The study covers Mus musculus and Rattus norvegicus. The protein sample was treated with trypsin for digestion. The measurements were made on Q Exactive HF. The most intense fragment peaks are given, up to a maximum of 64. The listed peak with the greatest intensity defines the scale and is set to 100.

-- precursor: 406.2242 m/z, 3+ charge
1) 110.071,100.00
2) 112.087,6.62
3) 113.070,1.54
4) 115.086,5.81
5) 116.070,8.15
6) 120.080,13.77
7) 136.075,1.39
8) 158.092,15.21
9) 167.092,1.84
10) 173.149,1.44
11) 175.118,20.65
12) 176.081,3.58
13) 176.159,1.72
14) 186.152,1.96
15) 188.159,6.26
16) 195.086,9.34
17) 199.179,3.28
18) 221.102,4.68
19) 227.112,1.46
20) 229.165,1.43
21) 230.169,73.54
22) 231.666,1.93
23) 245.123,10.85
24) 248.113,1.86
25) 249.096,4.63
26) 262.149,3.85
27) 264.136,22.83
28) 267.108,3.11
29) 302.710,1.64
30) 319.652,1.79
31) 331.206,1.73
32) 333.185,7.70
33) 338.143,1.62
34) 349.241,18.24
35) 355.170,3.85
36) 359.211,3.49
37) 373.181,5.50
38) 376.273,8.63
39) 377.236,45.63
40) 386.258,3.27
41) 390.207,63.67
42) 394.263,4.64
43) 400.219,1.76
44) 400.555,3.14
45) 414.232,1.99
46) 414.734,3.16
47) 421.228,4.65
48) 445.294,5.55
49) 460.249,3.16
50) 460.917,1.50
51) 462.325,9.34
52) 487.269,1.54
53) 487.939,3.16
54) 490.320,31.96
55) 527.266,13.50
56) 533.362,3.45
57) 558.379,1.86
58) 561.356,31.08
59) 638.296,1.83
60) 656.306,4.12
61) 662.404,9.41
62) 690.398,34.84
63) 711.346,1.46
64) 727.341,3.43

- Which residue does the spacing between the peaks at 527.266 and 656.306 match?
  That is a gap of 129.040, so it matches glutamate (E) (residue mass 129.043).

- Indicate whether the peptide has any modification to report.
  Yes, the peptide has a TMT 6/10/11-plex tag on the N-terminus.

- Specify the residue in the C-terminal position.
  Arginine, symbol R.

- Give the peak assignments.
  {"110.071": "imm(H)", "112.087": "imm(R-NH3)", "120.080": "imm(F)", "158.092": "y1-NH3", "167.092": "int. HG-CO", "175.118": "y1", "195.086": "int. HG", "230.169": "tag ion", "245.123": "y2-NH3", "249.096": "int. EH-H2O", "262.149": "y2", "264.136": "y5++", "267.108": "int. EH", "319.652": "y6-H2O++", "333.185": "y3", "338.143": "int. AEH", "349.241": "a1", "355.170": "y7-H2O++", "373.181": "y4-NH3", "377.236": "b1", "390.207": "y4", "400.219": "p-H2O+++", "414.232": "b5++", "462.325": "a2", "490.320": "b2", "527.266": "y5", "533.362": "a3", "561.356": "b3", "638.296": "y6-H2O", "656.306": "y6", "662.404": "a4", "690.398": "b4", "727.341": "y7"}

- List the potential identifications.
  (+229.16)-FIAEHGASR (confidence 0.99)

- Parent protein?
  Telomerase protein component 1 (Tep1, P97499, Mus musculus), residues 852 to 860; it is shared, with other genes numbering 1.

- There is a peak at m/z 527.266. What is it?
  The m/z 527.266 peak is y5, meaning the last 5 residues (HGASR), charge 1+.

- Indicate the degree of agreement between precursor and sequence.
  The calculated m/z equals 406.2260; accordingly, the error equals -4.5 ppm.